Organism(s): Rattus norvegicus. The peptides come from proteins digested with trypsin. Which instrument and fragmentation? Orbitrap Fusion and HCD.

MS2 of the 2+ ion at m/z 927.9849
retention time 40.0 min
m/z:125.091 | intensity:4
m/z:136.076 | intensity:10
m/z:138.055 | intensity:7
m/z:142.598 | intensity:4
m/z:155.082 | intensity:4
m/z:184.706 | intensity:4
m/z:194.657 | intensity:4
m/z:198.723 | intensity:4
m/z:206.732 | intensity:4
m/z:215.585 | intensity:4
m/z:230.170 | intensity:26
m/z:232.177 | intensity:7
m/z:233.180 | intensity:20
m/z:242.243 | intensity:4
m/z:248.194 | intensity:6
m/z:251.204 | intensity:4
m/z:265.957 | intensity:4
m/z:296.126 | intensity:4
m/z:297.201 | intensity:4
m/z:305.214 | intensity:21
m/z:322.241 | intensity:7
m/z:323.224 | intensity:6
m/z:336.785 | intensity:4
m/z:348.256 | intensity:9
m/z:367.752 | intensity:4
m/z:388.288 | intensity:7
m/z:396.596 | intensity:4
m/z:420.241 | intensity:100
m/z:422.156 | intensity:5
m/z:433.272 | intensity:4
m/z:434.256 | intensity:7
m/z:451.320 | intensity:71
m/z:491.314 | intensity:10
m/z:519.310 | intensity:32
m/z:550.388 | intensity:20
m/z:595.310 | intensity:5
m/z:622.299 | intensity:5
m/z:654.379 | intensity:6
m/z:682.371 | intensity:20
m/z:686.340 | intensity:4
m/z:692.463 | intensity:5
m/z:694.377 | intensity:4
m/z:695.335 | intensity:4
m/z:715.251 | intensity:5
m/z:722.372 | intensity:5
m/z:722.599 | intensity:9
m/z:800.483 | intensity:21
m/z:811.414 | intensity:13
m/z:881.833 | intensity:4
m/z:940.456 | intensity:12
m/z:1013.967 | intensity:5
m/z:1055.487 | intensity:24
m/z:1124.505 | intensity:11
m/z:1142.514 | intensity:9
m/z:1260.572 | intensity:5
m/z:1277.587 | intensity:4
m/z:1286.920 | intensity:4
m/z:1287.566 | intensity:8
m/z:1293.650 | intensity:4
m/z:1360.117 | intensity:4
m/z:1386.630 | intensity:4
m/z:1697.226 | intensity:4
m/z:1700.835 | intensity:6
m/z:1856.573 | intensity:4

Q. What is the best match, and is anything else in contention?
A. (tmtpro)-DVYEEDSYVK(tmtpro)
Estimated confidence: 99%
Runners-up: nothing close

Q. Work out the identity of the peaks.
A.
mz,ion
136.076,imm. Y
305.214,intact tag
420.241,b1+
422.156,internal YEE
451.320,y1+
491.314,a2+
519.310,b2+
550.388,y2+
654.379,a3+
682.371,b3+
800.483,y4+
811.414,b4+
940.456,b5+
1055.487,b6+
1124.505,b7-H2O+
1142.514,b7+
1287.566,b8-H2O+
1386.630,b9-H2O+

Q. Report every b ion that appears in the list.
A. b1, b2, b3, b4, b5, b6 and b7.

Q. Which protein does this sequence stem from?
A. Proto-oncogene tyrosine-protein kinase receptor Ret (Ret, G3V9H8), residues 899 to 908.

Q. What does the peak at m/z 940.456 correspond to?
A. At m/z 940.456: b5+, corresponding to the first 5 residues (DVYEE), charge 1+.

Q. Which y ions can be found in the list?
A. y1, y2 and y4.